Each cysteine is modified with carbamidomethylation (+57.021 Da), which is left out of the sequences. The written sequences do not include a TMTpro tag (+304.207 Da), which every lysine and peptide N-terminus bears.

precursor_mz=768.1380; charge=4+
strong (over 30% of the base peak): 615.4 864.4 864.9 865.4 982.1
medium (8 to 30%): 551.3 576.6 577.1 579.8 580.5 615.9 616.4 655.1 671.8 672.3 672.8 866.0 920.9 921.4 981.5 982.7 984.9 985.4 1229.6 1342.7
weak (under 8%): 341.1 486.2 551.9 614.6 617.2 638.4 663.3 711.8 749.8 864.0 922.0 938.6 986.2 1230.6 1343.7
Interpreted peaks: 341.1 y3 2+; 486.2 y6 2+; 551.3 b6 2+; 576.6 y12 3+; 579.8 b7 2+; 614.6 y13 3+; 615.4 b8 2+; 638.4 b3; 663.3 y3-NH3; 864.4 y12 2+; 920.9 y13 2+; 938.6 b5; 985.4 y15 2+; 1229.6 b8; 1230.6 b8 isotope; 1342.7 b9; 1343.7 b9 isotope
ID: GYIWNYGAIPQTWEDPGHNDK (confidence 90%)
Formula: C129[13C]14H203N31[15N]4O40
Monoisotopic mass: 3068.5278 Da
Error: -1.6 ppm
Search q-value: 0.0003
Neutral mass: 3068.523 Da
Residues whose order the peaks leave open: G1-I3, W4-N5, P10-D15, P16-H18, N19-K21

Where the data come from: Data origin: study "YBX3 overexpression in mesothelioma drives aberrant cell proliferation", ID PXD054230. Organism: Homo sapiens. Experimental condition: material: cultured cells; mixed conditions: mesothelioma patient-derived cell lines 7T, 8T, 13T and healthy primary control cells. Digested with trypsin. Tandem mass spectra were obtained on Orbitrap Fusion Lumos by means of CID fragmentation. Fragment tolerance: 0.5 m/z.